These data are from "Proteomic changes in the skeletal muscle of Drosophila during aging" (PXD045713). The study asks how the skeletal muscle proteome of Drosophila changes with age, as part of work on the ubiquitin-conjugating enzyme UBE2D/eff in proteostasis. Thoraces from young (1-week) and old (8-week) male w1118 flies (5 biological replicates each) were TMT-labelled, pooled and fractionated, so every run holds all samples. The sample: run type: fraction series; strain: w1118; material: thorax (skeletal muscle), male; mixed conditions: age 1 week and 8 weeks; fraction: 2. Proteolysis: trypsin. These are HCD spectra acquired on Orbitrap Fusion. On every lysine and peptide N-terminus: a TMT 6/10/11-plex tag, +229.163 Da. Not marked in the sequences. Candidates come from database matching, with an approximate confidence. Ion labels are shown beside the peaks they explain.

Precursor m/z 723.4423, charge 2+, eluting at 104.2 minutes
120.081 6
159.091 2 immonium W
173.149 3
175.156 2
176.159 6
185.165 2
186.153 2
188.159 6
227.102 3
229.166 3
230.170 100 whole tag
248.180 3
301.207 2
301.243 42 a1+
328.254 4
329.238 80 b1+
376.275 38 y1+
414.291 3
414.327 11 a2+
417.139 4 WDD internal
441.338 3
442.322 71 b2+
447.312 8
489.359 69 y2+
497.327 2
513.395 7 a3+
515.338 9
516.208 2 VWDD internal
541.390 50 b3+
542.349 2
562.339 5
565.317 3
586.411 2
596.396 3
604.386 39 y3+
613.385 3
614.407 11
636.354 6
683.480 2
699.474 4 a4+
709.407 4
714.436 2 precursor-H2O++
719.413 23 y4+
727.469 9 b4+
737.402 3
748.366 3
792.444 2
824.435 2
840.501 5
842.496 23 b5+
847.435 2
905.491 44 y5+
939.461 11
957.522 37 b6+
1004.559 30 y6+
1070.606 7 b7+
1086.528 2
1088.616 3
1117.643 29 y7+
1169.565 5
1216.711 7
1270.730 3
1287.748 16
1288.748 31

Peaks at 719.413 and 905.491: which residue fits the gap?
The match is tryptophan (W): gap 186.078, residue mass 186.079.

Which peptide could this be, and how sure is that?
VIVWDDLK (confidence 99%)

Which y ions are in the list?
y1, y2, y3, y4, y5, y6 and y7.

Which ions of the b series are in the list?
b1, b2, b3, b4, b5, b6 and b7.

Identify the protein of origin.
LD32381p (Dmel\CG11975, Q9VHJ2), residues 82 to 89.